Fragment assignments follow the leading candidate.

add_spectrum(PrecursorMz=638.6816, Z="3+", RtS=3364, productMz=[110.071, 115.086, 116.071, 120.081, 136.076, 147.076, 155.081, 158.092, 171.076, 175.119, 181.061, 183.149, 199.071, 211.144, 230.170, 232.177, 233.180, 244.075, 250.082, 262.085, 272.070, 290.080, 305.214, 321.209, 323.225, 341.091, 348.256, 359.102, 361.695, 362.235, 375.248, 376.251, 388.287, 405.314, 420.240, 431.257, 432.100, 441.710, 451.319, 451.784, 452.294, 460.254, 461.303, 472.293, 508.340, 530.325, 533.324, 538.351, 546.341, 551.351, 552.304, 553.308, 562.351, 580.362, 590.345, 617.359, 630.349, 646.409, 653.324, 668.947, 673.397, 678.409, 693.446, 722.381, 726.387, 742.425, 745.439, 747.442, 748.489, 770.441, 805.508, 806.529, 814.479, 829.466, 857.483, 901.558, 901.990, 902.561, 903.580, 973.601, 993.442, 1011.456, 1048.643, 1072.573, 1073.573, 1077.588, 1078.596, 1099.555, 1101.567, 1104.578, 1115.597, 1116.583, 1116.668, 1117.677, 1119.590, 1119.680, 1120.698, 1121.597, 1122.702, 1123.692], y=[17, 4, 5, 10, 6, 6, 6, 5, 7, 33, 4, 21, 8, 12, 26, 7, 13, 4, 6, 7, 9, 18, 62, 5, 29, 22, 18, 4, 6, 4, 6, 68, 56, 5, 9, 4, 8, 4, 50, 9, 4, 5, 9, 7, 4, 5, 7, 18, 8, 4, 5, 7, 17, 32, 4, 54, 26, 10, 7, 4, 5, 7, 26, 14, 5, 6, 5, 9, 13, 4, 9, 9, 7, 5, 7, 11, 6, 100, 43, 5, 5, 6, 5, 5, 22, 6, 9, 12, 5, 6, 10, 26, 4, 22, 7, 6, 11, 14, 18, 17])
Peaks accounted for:
| m/z | ion |
|---|---|
| 262.085 | a2+ |
| 272.070 | b2-H2O+ |
| 290.080 | b2+ |
| 305.214 | cleaved tag |
| 432.100 | b3-H2O+ |
| 451.319 | y1+ |
| 452.294 | y5++ |
| 562.351 | y2-H2O+ |
| 580.362 | y2+ |
| 693.446 | y3+ |
| 806.529 | y4+ |
| 903.580 | y5+ |
| 993.442 | b5-H2O+ |
| 1011.456 | b5+ |
Possible peptides:
  EC[Carbamidomethyl]C[Carbamidomethyl]EK[TMTpro]PLLEK[TMTpro] (confidence 99%)
Mods: carbamidomethylation on C2, carbamidomethylation on C3, a TMTpro tag on K5 and a TMTpro tag on K10
Calculated mass: 1913.0248 Da
Precursor mass error: -0.9 ppm
Source protein: Albumin (ALB, P02768)
Neutral mass: 1913.023 Da
Order not shown by the fragments: E1-C2, C3-K5

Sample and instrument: This one is from Homo sapiens. Digest: trypsin. Instrument used: Orbitrap Exploris 480. Fragmentation used: HCD.